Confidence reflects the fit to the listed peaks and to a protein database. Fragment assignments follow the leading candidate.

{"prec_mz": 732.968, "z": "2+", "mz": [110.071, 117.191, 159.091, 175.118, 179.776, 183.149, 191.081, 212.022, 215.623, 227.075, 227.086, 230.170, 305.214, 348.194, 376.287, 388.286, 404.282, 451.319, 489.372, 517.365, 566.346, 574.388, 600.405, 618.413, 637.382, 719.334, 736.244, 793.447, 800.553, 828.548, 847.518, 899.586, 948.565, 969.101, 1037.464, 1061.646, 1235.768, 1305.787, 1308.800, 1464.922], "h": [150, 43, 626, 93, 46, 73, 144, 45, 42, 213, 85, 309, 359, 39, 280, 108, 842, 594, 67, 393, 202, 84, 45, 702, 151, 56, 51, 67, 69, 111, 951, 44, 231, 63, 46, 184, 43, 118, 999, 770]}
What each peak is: 451.319 y1 +K[TMTpro], 566.346 y2 +D, 637.382 y3 +A, 847.518 y5 +PL, 948.565 y6 +T, 1061.646 y7 +L, 404.282 b1 +[TMTpro]-V, 517.365 b2 +L, 618.413 b3 +T, 828.548 b5 +PL, 899.586 b6 +A, 600.405 b3-H2O, 376.287 a1, 489.372 a2, 800.553 a5, 1464.922 p, 305.214 whole tag
Hits: {"[TMTpro]-VLTPLADK[TMTpro]": "50%", "[TMTpro]-VITPLADK[TMTpro]": "50%"}
Measured neutral mass: 1463.921 Da

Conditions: The protease used was trypsin. Measured on Orbitrap Exploris 480. The peak lists were processed by MaxQuant, which moves fragments of known charge to their 1+ m/z.